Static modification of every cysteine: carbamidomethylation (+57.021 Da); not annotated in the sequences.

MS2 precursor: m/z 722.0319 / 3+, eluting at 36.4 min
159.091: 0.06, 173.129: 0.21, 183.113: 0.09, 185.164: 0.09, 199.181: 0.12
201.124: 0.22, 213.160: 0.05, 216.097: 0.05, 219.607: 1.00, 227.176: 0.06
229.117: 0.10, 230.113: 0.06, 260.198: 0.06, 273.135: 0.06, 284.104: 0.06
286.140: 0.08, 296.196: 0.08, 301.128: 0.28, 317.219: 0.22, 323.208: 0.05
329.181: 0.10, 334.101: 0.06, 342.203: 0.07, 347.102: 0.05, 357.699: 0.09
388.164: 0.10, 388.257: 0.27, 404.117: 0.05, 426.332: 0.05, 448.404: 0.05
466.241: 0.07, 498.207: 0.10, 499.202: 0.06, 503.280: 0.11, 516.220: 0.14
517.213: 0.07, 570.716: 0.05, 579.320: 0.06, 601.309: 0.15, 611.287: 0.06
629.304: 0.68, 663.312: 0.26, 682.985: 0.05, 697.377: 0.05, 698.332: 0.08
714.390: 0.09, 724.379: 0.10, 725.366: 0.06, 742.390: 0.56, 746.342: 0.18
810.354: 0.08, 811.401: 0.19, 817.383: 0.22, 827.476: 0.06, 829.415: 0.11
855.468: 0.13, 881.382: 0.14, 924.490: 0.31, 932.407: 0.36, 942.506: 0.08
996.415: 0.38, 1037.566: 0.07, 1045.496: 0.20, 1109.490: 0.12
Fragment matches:
260.198 y2 +LK
317.219 y3 +G
388.257 y4 +A
503.280 y5 +D
663.312 y6 +C
810.354 y7 +M[+15.9949]
881.382 y8 +A
996.415 y9 +D
1109.490 y10 +L
301.128 b2 +YH
388.164 b3 +S
516.220 b4 +Q
629.304 b5 +L
742.390 b6 +I
855.468 b7 +I
942.506 b8 +S
817.383 y8-CH4SO
1045.496 y10-CH4SO
498.207 b4-H2O
499.202 b4-NH3
611.287 b5-H2O
724.379 b6-H2O
725.366 b6-NH3
924.490 b8-H2O
1037.566 b9-H2O
273.135 a2
601.309 a5
714.390 a6
827.476 a7
173.129 IS-CO internal
183.113 IS-H2O internal
199.181 LI-CO internal
201.124 IS internal
216.097 SQ internal
227.176 LI internal
229.117 LD internal
329.181 SQL internal
342.203 LLD internal
347.102 CDA internal
466.241 HSQL internal
Peptide candidates:
1) YHSQLIISLLDAM[+15.9949]CDAGLK [99%]
Modified residues: oxidation on M13 | Formula: C94H154N24O30S2 | Theoretical neutral mass: 2163.0704 Da | Precursor error: +1.6 ppm | Explained intensity: 68% | Protein match: phosphatidylinositol 3-kinase (PF3D7_0515300, Q8I3V5) | Precursor neutral mass: 2163.074 Da | Order not fixed by the main ion series: Y1-H2, L18-K19

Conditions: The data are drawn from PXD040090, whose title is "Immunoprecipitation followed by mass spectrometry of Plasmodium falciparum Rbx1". Source species: Plasmodium falciparum 3D7. The sample: treatment: Myc-Trap immunoprecipitation; extract: anti-Myc immunoprecipitate eluate. Protein digestion was performed with trypsin. The instrument was Q Exactive HF, and the fragmentation method was HCD.